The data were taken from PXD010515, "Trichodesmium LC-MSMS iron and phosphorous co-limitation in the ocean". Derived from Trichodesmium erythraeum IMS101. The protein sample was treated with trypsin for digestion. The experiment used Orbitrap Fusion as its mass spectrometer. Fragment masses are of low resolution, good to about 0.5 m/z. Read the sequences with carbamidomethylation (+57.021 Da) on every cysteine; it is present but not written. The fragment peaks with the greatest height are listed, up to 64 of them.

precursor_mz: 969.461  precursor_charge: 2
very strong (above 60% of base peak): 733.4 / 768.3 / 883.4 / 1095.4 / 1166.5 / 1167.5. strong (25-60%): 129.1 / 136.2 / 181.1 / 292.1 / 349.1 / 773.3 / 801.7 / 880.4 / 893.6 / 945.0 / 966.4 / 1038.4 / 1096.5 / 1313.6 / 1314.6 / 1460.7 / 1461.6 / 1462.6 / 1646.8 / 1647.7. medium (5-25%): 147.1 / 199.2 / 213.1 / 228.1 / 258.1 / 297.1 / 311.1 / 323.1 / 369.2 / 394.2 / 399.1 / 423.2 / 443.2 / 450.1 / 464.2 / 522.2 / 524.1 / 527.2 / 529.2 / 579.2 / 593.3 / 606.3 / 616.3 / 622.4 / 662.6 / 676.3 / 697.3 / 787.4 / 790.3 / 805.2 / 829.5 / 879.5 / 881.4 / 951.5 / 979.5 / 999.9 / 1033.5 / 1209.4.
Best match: YQGEFFAGSAFGPGVFTR (very strong, 99%)
Molecular formula: C92H124N22O25 | Explained intensity: 45% | Bonds covered: 14 of 17 | Observed mass: 1936.907 Da | Residues the ladder does not order: Y1-Q2, F16-R18
Fragment ions:
y2-H2O	258.1
b2	292.1
b3	349.1
y3	423.2
a4	450.1
y4	522.2
y5	579.2
y6	676.3
y7	733.4
y8	880.4
y8 isotope	881.4
y9	951.5
y10	1038.4
y11	1095.4
y11 isotope	1096.5
y12	1166.5
y12 isotope	1167.5
y13	1313.6
y13 isotope	1314.6
y14	1460.7
y14 isotope	1461.6
y16	1646.8
y16 isotope	1647.7